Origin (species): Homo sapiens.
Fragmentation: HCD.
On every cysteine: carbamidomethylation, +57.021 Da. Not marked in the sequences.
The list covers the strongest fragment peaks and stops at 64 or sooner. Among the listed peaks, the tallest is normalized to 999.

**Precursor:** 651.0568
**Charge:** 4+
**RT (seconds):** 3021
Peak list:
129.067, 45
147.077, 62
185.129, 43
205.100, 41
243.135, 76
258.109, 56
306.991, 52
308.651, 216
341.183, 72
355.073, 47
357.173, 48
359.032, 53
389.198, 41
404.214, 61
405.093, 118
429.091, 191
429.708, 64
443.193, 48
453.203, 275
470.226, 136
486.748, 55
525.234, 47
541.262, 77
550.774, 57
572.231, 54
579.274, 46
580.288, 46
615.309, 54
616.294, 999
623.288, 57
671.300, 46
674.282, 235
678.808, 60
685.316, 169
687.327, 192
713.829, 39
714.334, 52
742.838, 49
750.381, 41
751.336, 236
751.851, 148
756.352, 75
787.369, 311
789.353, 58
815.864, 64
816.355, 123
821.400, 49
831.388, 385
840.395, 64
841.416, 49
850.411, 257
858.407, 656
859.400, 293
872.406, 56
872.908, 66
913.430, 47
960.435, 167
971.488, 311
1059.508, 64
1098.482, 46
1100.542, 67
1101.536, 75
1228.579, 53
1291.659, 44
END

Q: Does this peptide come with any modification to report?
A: The answer is no.

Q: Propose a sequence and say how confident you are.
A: {"LAGDMGELALEGAEGQVEGSAPDKEAG": "99%"}

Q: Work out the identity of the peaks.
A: y2 147.08 | y4 404.21 | y6 616.29 | y6++ 308.65 | y7 687.33 | y9 831.39 | y10 960.44 | y11 1059.51 | y16++ 751.34 | y17++ 815.86 | y18++ 872.41 | b2 185.13 | b4 357.17 | b7 674.28 | b8 787.37 | b9 858.41 | b10 971.49 | b11 1100.54 | b13 1228.58 | y2-H2O 129.07 | y3-H2O 258.11 | y8-H2O 756.35 | y14-NH3++ 678.81 | y15-H2O++ 713.83 | y16-NH3++ 742.84 | b9-H2O 840.40 | internal EL 243.14 | internal PDK 341.18 | internal PDKE 470.23 | internal PDKEA 541.26 | y15-H2O++ iso1 714.33 | y18++ iso1 872.91 | b11 iso1 1101.54